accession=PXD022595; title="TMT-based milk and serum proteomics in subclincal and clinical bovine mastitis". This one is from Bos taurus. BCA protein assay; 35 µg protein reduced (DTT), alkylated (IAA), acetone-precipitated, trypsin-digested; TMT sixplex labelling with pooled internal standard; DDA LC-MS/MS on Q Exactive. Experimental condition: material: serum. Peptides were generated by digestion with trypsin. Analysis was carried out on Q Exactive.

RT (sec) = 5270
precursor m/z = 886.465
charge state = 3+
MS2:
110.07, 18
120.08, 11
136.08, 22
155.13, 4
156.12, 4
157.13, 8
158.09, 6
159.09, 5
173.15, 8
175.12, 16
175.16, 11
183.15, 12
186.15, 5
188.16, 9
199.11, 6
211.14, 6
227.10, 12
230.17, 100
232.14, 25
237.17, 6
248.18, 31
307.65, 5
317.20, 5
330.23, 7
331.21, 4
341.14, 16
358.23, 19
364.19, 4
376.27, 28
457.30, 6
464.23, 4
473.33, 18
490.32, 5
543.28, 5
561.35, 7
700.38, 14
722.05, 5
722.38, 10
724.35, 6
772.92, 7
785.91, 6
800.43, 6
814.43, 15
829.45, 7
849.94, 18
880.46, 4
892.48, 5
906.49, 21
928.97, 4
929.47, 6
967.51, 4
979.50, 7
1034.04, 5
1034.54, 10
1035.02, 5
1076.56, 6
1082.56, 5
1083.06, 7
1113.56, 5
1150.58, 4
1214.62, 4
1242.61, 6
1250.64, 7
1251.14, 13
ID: (tmt)-QVQDQTEK(tmt)ELFESYIEGR
Probability correct: 99%
Molecular formula: C111[13C]8H187N27[15N]2O39
Calculated monoisotopic mass: 2656.3750 Da
Matched intensity: 40%
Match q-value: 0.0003
From protein: Prothrombin (F2, P00735)
Precursor neutral mass: 2656.373 Da
Matched peaks: 120.08 -> imm. F | 136.08 -> imm. Y | 158.09 -> y1-NH3+ | 175.12 -> y1+ | 230.17 -> cleaved tag | 232.14 -> y2+ | 330.23 -> a1+ | 358.23 -> b1+ | 457.30 -> b2+ | 700.38 -> b4+ | 772.92 -> b9++ | 800.43 -> y11++ | 829.45 -> b10++ | 880.46 -> parent-H2O+++ | 967.51 -> b12++ | 979.50 -> y14++ | 1113.56 -> y9+ | 1150.58 -> y17++ | 1242.61 -> y10+